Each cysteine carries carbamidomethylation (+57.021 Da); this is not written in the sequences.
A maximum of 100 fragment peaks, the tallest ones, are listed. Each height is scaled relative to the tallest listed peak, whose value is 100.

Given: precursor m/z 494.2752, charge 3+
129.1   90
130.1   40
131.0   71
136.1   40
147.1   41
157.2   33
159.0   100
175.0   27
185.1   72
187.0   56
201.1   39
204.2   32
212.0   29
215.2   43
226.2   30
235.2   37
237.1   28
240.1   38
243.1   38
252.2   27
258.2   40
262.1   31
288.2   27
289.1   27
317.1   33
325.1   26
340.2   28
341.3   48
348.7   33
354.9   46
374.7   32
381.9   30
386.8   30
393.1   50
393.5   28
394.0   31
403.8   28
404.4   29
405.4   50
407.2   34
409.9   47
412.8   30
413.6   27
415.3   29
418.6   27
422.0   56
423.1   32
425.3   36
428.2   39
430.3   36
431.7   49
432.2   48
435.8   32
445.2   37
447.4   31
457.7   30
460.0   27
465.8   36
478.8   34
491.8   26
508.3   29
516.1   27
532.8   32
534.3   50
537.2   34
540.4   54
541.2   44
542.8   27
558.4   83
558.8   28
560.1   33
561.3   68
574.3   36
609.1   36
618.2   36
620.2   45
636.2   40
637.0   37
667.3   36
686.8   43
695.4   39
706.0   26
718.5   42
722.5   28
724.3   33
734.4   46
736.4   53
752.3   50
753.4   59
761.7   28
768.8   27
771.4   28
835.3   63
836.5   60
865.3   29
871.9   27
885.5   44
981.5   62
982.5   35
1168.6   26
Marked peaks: {"y1+ +K": 147.1, "y3+ +AV": 317.1, "y4+ +Q": 445.2, "y5+ +I": 558.4, "y6+ +H": 695.4, "y7+ +G": 752.3, "y9+ +TQ": 981.5, "b2+ +TG": 159.0, "b3+ +E": 288.2, "b8++": 393.5, "b12++": 618.2, "a2+": 131.0, "y9+ isotope": 982.5}
Likeliest peptide: TGEIVTQGHIQAVK
Conf.: 0.99
Modified residues: none; Elemental formula: C64H109N19O21; Calculated monoisotopic mass: 1479.8045 Da; Cleavages seen: 10 of 13; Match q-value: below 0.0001; From protein: DNA-directed RNA polymerase subunit beta' (rpoC2, Q110H3); Protein positions: 253-266; Residues the ladder does not order: T1-G2, I4-V5, T6-Q7

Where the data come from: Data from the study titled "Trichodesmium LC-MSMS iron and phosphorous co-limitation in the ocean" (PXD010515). Derived from Trichodesmium erythraeum IMS101. Conditions of this sample: strain: IMS101. Cleaved with trypsin. Mass spectrometer: Orbitrap Fusion. Low-resolution MS/MS; allow 0.5 m/z on fragment masses.